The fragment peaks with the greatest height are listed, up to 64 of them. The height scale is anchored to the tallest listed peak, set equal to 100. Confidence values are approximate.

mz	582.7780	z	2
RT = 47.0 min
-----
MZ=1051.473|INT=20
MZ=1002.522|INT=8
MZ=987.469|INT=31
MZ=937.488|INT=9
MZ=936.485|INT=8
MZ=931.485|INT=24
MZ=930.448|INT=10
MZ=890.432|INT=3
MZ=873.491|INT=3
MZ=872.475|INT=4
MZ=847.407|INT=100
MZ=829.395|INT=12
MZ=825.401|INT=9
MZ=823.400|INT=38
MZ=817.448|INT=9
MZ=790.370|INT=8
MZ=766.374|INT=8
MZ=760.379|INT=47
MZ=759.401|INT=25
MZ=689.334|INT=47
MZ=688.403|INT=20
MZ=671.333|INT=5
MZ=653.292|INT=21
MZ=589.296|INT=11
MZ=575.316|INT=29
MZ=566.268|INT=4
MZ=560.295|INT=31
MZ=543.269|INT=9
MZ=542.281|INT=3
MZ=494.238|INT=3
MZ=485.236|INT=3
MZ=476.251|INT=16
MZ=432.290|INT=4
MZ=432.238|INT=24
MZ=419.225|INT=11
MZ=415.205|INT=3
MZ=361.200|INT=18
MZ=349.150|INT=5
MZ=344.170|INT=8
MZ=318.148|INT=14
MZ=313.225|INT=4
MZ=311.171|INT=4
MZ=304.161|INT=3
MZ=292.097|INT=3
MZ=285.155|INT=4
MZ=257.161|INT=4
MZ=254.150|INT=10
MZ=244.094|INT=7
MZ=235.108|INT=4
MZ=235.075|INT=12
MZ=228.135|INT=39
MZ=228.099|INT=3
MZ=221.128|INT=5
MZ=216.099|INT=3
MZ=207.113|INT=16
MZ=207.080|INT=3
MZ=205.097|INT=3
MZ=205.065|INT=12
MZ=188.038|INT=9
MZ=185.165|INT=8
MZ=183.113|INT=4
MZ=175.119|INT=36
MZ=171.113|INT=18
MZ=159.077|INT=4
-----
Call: LGM[Oxidation]SAEQAWR 99%
Modifications: oxidation on M3
Molecular formula: C49H77N15O16S
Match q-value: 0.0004
Observed mass: 1163.541 Da
Residues whose order the peaks leave open: none
Peak identities:
- int(SA), 159.077
- b2, 171.113
- y1, 175.119
- int(GM[Oxidation]), 205.065
- int(M[Oxidation]S-CO), 207.080
- int(M[Oxidation]S), 235.075
- b3-CH4SO, 254.150
- int(GM[Oxidation]S), 292.097
- b3, 318.148
- y2-NH3, 344.170
- y2, 361.200
- y3-NH3, 415.205
- y3, 432.238
- y4-H2O, 542.281
- y4-NH3, 543.269
- y4, 560.295
- y5-H2O, 671.333
- y5, 689.334
- y6, 760.379
- y7-H2O, 829.395
- y7, 847.407
- y8-CH4SO, 930.448
- y9-CH4SO, 987.469
- y9, 1051.473
Likely interfering peptide: AGVIGLSM[Oxidation]SNAK, 2+, precursor 582.31. Ions: b3 228.135, y4 419.225, y6 653.292, y7 766.374, y8 823.400, y9 936.485

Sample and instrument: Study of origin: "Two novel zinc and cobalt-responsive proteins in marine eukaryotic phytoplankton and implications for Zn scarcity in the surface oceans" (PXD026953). The study asks how marine diatoms respond at the proteome level to scarce zinc and cobalt, and identifies two Zn/Co responsive proteins (ZCRP-A and ZCRP-B). In this dataset, Thalassiosira pseudonana cultures grown with added zinc (no cobalt) or with a range of added cobalt (no zinc) were analysed by label-free global proteomics. Sample details: organism: Thalassiosira pseudonana; strain: CCMP1335; material: whole cells; treatment: cobalt added (no zinc); time: log phase; medium: EDTA-buffered trace metal seawater medium. Proteolytic enzyme: trypsin. The peptides were measured on Q Exactive.